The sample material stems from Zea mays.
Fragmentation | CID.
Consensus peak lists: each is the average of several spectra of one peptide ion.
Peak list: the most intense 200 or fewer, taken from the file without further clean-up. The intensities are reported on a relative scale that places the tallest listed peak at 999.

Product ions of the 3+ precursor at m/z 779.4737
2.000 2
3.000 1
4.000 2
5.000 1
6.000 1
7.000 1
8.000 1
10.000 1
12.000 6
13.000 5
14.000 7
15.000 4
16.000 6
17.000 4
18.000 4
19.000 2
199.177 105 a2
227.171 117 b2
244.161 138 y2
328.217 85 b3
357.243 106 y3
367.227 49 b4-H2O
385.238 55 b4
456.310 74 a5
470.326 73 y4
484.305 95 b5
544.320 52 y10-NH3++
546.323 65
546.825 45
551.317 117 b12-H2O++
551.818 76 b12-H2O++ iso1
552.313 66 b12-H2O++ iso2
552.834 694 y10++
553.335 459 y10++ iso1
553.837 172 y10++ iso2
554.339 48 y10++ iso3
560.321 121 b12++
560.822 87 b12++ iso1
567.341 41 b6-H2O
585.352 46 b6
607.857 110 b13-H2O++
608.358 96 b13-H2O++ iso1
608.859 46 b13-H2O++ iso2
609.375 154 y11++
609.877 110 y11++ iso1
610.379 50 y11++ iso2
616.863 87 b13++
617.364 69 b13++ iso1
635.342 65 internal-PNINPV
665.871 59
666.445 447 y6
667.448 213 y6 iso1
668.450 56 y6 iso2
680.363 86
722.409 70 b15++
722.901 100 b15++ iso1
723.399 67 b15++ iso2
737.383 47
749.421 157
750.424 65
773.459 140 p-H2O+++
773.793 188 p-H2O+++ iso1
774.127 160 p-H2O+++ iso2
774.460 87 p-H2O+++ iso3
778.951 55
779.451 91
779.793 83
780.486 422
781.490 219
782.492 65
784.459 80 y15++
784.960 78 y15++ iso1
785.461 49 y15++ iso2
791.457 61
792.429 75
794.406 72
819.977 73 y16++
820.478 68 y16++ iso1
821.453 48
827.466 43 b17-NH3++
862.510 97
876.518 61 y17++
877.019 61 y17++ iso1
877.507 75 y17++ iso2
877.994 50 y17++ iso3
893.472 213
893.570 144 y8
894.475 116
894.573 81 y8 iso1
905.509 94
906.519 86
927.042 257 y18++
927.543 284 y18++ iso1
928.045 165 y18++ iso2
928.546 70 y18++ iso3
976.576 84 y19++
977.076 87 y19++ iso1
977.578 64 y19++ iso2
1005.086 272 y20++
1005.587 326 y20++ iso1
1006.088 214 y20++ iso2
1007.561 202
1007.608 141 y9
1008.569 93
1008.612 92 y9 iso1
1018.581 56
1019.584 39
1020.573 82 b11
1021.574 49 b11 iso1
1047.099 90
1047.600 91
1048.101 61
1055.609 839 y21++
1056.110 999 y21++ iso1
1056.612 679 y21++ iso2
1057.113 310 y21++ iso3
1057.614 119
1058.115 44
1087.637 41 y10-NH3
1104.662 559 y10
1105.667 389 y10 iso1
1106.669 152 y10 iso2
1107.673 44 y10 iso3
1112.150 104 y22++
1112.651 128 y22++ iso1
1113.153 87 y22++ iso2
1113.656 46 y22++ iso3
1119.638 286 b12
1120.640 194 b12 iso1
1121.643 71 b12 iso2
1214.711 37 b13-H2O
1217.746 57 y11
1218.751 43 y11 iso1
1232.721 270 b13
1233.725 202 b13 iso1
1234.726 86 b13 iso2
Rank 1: LLTGVTIAHGGVLPNINPVLLPK - 99%
Theoretical neutral mass: 2335.3991 Da; Explained intensity: 81%; Backbone bonds with an ion: 17 of 22